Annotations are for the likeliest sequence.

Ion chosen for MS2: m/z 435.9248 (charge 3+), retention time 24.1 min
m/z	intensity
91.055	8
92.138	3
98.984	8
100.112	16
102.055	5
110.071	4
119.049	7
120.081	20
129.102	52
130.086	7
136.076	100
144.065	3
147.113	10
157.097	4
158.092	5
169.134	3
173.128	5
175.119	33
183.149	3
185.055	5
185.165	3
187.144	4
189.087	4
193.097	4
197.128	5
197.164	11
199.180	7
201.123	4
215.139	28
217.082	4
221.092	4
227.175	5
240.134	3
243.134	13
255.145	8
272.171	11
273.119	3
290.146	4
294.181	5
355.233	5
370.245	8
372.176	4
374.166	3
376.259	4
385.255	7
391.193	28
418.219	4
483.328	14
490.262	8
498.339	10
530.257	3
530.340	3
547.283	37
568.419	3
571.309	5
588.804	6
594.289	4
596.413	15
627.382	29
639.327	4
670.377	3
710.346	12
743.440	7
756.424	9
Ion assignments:
ion	m/z
y1	175.12
y2	290.15
y3	391.19
y4	490.26
y5	547.28
y6	710.35
b3	370.25
b4	483.33
b5	596.41
y1-NH3	158.09
y2-NH3	273.12
y3-NH3	374.17
y5-NH3	530.26
b2-NH3	240.13
b2-H2O²⁺	120.08
a5	568.42
internal GV-CO	129.10
internal GV	157.10
internal VT-CO	173.13
internal TD-CO	189.09
internal YG-CO	193.10
internal LL-CO	199.18
internal VT	201.12
internal TD	217.08
internal YG	221.09
internal LL	227.18
internal QLL	355.23
imm. Y	136.08
What it could be:
1) KQLLLYGVTDR [very high, 99%]
Formula: C59H100N16O17 | Theoretical neutral mass: 1304.7452 Da | Precursor mass error: +5.6 ppm | Bonds covered: 8 of 10 | Protein match: Thiamine-phosphate synthase (thiE, C7GD13) | Position in protein: 6-16

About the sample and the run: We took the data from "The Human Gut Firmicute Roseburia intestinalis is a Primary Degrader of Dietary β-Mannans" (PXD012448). The sample material stems from Roseburia intestinalis L1-82. Recorded for this sample: strain: L1-82; genome: PRJNA30005; medium: YCFA with 0.5% glucose; time: mid-exponential phase. For digestion, trypsin was used. Mass spectrometer Q Exactive, fragmentation HCD.